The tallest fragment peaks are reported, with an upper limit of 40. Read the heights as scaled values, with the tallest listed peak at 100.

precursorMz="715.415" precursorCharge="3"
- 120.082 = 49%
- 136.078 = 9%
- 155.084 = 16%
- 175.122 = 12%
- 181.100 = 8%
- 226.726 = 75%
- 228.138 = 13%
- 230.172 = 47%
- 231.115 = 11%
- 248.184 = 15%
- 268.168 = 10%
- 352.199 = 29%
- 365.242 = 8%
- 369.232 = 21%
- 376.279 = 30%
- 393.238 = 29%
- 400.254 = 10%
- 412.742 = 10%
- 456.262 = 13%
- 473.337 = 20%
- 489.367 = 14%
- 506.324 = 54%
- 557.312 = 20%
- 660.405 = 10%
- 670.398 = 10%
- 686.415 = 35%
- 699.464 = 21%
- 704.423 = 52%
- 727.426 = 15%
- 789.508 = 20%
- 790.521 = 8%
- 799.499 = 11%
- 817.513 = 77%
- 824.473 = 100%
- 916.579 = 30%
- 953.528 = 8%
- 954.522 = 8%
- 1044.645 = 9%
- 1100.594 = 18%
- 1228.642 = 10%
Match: [TMT6plex]-YLPTLVQFEPGLTSPPR
How sure: high
PTMs: a TMT 6/10/11-plex tag on the N-terminus
Formula: C98[13C]4H159N22[15N]O27
Cleavages seen: 14 of 16
Specificity: one end was not made by the enzyme
Order not shown by the fragments: P3-T4
Peak labels:
m/z 175.122: y1
m/z 369.232: y3
m/z 456.262: y4
m/z 557.312: y5
m/z 670.398: y6
m/z 727.426: y7
m/z 824.473: y8
m/z 412.742: y8++
m/z 953.528: y9
m/z 1100.594: y10
m/z 1228.642: y11
m/z 393.238: b1
m/z 506.324: b2
m/z 704.423: b4
m/z 817.513: b5
m/z 916.579: b6
m/z 1044.645: b7
m/z 352.199: y3-NH3
m/z 686.415: b4-H2O
m/z 799.499: b5-H2O
m/z 365.242: a1
m/z 789.508: a5
m/z 155.084: internal PG
m/z 228.138: internal VQ
m/z 268.168: internal PGL
m/z 120.082: Imm-F
m/z 136.078: Imm-Y
m/z 230.172: whole tag
m/z 790.521: a5 isotope
m/z 954.522: y9 isotope

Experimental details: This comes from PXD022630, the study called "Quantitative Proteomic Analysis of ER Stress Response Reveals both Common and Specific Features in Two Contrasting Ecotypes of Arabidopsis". Sample organism: Arabidopsis thaliana. Conditions of this sample: material: whole seedlings. Proteins were subjected to digestion with trypsin. Precursors were fragmented using HCD; instrument: Q Exactive.